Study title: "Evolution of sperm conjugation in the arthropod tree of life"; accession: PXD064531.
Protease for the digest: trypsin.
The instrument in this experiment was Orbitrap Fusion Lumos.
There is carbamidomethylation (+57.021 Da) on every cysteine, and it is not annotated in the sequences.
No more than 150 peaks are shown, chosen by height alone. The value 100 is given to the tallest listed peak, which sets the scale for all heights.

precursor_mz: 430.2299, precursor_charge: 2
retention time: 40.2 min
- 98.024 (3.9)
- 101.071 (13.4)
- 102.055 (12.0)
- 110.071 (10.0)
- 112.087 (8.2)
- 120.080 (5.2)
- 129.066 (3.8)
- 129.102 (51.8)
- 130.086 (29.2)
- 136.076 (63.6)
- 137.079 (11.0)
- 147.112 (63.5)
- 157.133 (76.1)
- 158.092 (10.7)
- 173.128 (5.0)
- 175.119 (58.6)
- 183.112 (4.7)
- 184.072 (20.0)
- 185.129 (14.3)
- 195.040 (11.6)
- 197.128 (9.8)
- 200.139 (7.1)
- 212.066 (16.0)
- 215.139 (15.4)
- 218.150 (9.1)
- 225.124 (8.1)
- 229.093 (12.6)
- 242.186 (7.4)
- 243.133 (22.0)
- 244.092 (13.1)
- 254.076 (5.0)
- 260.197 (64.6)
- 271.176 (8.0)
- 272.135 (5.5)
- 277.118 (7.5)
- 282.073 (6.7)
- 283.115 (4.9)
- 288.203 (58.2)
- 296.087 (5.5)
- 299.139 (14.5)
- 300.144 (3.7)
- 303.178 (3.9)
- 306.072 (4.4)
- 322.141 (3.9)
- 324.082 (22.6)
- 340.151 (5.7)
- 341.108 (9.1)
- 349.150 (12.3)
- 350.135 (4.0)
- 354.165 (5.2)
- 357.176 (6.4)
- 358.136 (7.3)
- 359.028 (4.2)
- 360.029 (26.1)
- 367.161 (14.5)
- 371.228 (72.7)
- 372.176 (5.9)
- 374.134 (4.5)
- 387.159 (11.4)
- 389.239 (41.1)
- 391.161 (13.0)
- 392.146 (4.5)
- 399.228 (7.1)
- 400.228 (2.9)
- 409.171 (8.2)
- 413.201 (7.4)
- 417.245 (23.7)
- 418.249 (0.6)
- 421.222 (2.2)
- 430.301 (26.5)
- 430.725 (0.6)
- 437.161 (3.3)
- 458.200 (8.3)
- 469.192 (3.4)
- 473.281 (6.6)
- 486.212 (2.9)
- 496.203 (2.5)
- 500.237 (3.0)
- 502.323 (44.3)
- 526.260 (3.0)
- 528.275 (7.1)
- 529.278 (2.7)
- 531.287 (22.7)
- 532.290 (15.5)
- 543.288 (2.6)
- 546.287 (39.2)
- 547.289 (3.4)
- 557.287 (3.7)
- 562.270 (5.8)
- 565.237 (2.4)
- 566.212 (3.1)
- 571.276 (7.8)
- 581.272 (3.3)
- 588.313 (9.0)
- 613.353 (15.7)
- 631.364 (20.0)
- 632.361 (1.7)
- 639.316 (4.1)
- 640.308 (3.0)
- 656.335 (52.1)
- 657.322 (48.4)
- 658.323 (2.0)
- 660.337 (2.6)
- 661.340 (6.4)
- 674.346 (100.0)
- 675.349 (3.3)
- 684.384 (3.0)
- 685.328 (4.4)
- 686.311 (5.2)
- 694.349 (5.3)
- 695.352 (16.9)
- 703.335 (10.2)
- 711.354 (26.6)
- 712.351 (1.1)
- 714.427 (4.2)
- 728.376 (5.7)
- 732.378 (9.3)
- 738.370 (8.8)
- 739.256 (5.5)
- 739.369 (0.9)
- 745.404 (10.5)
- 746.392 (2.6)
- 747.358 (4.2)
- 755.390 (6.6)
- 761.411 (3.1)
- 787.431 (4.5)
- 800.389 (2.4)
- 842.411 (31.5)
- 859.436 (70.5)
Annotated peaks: imm. E 102.055 | y1-H2O 129.102 | y1-NH3 130.086 | y1 147.112 | b2-NH3 212.066 | b2 229.093 | y2-H2O 242.186 | y2 260.197 | b3-NH3 341.108 | internal-EIE-H2O 354.165 | internal-NEI 357.176 | b3 358.136 | y3-H2O 371.228 | internal-EIE 372.176 | y3 389.239 | parent-H2O^2 421.222 | y4 502.323 | y5-H2O 613.353 | y5 631.364 | y6-NH3 728.376 | y6 745.404
Assignment: NNEIELK, confident, 99%
Modifications: none | Theoretical neutral mass: 858.4447 Da | Precursor mass error: +0.6 ppm | Bond coverage: 6 of 6 | Neutral mass: 858.445 Da